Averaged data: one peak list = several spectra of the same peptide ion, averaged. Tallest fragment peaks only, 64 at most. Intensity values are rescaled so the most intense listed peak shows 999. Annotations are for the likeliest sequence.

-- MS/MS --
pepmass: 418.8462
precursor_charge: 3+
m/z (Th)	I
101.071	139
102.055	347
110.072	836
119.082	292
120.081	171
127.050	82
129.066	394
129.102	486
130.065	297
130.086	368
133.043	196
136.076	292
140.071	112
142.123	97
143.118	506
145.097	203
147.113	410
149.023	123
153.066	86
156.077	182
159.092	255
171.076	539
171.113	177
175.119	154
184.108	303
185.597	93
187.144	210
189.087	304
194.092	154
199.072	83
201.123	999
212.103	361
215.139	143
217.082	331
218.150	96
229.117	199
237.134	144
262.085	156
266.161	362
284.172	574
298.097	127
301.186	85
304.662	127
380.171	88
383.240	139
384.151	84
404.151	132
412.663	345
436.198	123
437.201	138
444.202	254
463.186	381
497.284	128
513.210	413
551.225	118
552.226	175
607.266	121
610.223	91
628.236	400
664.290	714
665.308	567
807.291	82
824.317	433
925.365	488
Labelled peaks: 147.113 is y1, 284.172 is y2, 444.202 is y3, 607.266 is y4, 664.290 is y5, 824.317 is y6, 412.663 is y6++, 925.365 is y7, 463.186 is y7++, 217.082 is b2, 129.102 is y1-H2O, 130.086 is y1-NH3, 266.161 is y2-H2O, 807.291 is y6-NH3, 404.151 is y6-NH3++, 199.072 is b2-H2O, 189.087 is a2, 110.072 is imm. H, 133.043 is imm. C(cam), 136.076 is imm. Y
Leading candidate: TDITC[Carbamidomethyl]GYC[Carbamidomethyl]HK
Est. probability: 0.99
PTMs: carbamidomethylation on C5 and carbamidomethylation on C8; Elemental formula: C51H79N15O18S2; Monoisotopic mass: 1253.5169 Da; Share of listed intensity explained: 42%; Cleavages seen: 8 of 9; Species: Escherichia coli; Order not fixed by the main ion series: T1-D2

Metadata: The sample was obtained from Escherichia coli. Peptides were fragmented with HCD.